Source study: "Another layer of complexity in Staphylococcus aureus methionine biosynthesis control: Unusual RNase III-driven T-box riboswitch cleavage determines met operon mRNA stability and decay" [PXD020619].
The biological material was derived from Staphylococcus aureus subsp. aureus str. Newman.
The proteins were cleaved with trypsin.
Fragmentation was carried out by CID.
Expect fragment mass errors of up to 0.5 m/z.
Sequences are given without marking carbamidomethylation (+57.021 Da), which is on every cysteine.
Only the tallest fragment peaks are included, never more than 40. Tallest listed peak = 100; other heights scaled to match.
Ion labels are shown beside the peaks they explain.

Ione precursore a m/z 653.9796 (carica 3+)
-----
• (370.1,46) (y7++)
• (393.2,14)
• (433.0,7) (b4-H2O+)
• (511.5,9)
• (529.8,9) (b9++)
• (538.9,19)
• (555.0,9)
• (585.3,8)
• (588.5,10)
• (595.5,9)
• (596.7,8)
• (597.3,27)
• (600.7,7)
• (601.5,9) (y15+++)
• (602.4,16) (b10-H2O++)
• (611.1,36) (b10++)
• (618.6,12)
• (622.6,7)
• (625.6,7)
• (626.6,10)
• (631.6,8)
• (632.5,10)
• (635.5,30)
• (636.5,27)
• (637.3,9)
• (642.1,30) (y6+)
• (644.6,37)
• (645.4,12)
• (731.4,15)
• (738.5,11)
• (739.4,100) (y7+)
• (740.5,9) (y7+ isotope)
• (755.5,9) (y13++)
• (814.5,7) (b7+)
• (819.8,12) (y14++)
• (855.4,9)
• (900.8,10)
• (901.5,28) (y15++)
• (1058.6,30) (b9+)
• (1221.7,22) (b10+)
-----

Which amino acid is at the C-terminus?
Lysine, written K.

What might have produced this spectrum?
ASYENK[Label:13C(6)15N(2)]IDEYPSSQGQK[Label:13C(6)15N(2)]
Est. probability: 99%

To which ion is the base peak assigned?
The peak at m/z 739.4 is the ion y7+, which here means the last 7 residues (PSSQGQK), charge 1+.